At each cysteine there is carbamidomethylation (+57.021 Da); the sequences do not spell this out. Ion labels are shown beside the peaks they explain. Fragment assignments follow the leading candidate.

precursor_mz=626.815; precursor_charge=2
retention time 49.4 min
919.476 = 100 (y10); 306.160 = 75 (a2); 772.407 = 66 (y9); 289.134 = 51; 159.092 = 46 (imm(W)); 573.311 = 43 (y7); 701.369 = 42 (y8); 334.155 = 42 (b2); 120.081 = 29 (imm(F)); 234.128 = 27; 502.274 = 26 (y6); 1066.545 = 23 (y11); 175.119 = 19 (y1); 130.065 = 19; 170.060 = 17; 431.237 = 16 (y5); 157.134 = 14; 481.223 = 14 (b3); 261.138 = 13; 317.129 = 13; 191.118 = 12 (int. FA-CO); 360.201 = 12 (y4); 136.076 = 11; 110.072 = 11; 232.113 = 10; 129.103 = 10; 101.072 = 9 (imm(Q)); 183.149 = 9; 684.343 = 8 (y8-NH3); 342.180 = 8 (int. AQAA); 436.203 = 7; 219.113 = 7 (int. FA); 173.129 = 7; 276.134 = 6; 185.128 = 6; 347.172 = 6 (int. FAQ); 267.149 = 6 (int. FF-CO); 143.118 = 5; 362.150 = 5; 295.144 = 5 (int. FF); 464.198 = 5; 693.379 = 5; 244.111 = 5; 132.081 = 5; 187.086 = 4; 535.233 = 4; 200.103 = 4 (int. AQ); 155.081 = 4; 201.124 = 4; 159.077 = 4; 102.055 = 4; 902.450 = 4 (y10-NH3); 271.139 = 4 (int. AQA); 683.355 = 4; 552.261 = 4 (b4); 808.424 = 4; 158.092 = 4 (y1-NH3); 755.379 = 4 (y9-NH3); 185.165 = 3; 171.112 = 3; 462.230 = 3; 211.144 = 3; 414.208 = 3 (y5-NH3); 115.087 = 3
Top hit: WFFAQAAAGGAR
Confidence: almost certain, 99%
Close rivals: none in contention
Elemental formula: C59H81N17O14 | Monoisotopic mass: 1251.6149 Da | Bond coverage: 9 of 11 | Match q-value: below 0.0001 | Protein: N-acetyltransferase domain-containing protein (FRAAL3741, Q0RJC8) | Protein positions: 99-110 | Species: Frankia alni | Precursor neutral mass: 1251.615 Da | Residues the ladder does not order: G9-A11

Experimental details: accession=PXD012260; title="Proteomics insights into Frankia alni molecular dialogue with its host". The sample derives from Frankia alni ACN14a. Recorded for this sample: strain: ACN14a. Peptides were produced with trypsin as the protease. The mass spectrometer was Q Exactive.